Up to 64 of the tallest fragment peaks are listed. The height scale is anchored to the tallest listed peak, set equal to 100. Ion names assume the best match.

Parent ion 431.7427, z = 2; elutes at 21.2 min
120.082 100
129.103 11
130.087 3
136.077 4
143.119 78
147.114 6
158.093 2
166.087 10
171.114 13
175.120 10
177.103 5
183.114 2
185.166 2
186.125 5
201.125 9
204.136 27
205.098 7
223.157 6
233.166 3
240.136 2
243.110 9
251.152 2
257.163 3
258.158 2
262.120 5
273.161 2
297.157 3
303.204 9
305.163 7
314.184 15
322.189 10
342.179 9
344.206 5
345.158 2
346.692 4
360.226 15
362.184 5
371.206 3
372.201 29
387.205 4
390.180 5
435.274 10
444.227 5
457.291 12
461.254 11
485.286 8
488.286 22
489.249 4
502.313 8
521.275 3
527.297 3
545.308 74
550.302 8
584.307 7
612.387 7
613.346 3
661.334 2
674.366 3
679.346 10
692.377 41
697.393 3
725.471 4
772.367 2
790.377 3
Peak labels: y1 (147.114), b2 (262.120), b4 (488.286), y1-H2O (129.103), y1-NH3 (130.087), b5-H2O (584.307), int(INN) (342.179), imm. F (120.082)
First choice: NFLINNK (70%); or none of these (30%)
Measured neutral mass: 861.471 Da

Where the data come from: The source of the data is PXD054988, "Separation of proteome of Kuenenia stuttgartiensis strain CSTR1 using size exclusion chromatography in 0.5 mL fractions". The sample was taken from Candidatus Kuenenia stuttgartensis. Recorded for this sample: run type: fraction series; strain: CSTR1; material: cell extract; extract: size exclusion fraction F3 (0.5 mL); fraction: F3. The proteins underwent trypsin digestion. Acquisition details: instrument Orbitrap Fusion, fragmentation HCD.